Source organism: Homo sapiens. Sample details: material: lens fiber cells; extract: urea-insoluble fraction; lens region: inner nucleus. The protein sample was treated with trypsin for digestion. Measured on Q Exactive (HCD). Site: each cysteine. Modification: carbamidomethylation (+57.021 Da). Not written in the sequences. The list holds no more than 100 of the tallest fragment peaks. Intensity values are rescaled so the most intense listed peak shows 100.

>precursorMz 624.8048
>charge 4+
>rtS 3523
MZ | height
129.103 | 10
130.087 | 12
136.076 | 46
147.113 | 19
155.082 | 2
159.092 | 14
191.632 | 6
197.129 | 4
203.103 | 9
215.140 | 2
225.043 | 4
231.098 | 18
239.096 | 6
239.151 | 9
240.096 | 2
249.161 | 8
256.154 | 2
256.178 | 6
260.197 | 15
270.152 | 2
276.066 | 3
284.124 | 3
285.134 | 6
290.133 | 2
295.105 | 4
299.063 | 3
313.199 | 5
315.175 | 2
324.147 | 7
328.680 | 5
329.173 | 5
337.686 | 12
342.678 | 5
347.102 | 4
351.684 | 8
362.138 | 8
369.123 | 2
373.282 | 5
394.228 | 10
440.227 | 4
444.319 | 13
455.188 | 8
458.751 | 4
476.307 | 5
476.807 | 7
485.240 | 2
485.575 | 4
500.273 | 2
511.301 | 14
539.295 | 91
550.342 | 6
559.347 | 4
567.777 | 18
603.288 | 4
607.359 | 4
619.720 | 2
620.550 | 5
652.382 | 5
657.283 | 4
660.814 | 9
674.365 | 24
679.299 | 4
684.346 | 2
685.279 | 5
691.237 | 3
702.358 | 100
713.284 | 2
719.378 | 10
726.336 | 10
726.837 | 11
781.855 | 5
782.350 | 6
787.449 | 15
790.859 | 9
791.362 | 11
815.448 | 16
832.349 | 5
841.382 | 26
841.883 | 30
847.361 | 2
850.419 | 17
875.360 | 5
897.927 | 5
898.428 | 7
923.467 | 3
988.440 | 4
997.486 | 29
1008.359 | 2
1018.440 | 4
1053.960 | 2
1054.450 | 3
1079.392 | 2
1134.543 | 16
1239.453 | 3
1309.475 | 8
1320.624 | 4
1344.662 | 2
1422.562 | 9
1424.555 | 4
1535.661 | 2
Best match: VRGPEYLTQ[+0.9840]MWHFMCDALIK
Confidence: very high
Could also be: none
Chemical formula: C113H170N28O30S3
Calculated mass: 2495.1800 Da
Error: +4.0 ppm
Cleavages seen: 17 of 19
From protein: Importin-5 (IPO5, O00410)
Stretches of unproven order: V1-R2, P4-E5
Fragment ions: 702.358 [b6] | 539.295 [b5] | 136.076 [imm Y] | 841.883 [y13²⁺ 13C] | 997.486 [y8] | 841.382 [y13²⁺] | 674.365 [a6] | 147.113 [y1] | 231.098 [TQ[+0.9840] internal] | 567.777 [y9²⁺] | 850.419 [y7] | 1134.543 [y9] | 815.448 [b7] | 260.197 [y2] | 787.449 [a7] | 159.092 [imm W] | 511.301 [a5] | 444.319 [y4] | 130.087 [y1-NH3] | 726.837 [y11²⁺ 13C] | 791.362 [y12²⁺ 13C] | 726.336 [y11²⁺] | 719.378 [y6] | 129.103 [y1-H2O] | 203.103 [TQ[+0.9840]-CO internal] | 660.814 [y10²⁺] | 790.859 [y12²⁺] | 239.151 [b2-NH3] | 351.684 [b6²⁺] | 362.138 [TQ[+0.9840]M internal] | 455.188 [MWH internal] | 324.147 [WH internal] | 898.428 [y14²⁺ 13C] | 256.178 [b2] | 782.350 [y12-NH3²⁺] | 285.134 [HF internal] | 313.199 [b3] | 342.678 [b6-H2O²⁺] | 620.550 [parent-NH3⁴⁺] | 897.927 [y14²⁺] | 373.282 [y3] | 781.855 [y12-H2O²⁺] | 1018.440 [b16-NH3²⁺] | 1320.624 [y10] | 347.102 [CDA internal] | 559.347 [y5] | 197.129 [LT-H2O internal] | 440.227 [RGPE internal] | 458.751 [b8²⁺] | 284.124 [GPE internal] | 276.066 [CD internal] | 684.346 [b6-H2O] | 270.152 [b5²⁺] | 215.140 [LT internal] | 155.082 [GP internal]